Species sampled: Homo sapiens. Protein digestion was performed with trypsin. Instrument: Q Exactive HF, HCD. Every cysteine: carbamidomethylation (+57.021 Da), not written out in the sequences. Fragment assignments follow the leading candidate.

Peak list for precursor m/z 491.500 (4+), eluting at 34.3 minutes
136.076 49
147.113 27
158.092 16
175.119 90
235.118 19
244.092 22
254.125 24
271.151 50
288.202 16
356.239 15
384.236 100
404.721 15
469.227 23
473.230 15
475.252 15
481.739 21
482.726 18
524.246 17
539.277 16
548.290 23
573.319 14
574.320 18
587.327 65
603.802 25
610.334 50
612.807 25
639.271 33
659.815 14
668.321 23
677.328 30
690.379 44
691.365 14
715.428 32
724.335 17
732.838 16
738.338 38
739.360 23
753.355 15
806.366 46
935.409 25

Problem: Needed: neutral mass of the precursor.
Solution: 1961.971 Da, obtained as 4 × (m/z − 1.00728).

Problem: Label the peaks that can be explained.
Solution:
y1 +R: 175.119
y5: 587.327
y6 +K: 715.428
y9 2+ +ENH: 548.290
y10 2+ +E: 612.807
y11 2+ +E: 677.328
b2 +NR: 271.151
b3 +L: 384.236
b5 +PE: 610.334
y1-NH3: 158.092
y8-NH3 2+: 475.252
y9-H2O 2+: 539.277
y10-H2O 2+: 603.802
y11-H2O 2+: 668.321
y12-H2O 2+: 732.838
b2-NH3: 254.125
a3: 356.239
int(EN): 244.092
int(LPEE): 469.227

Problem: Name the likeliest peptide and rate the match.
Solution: NRLPEEEENHKGNLQR
Match confidence: 0.99

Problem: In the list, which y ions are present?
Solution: y1, y5, y6, y9, y10 and y11.

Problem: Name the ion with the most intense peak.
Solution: The peak at m/z 384.236 is b3: the first 3 residues (NRL), charge 1+.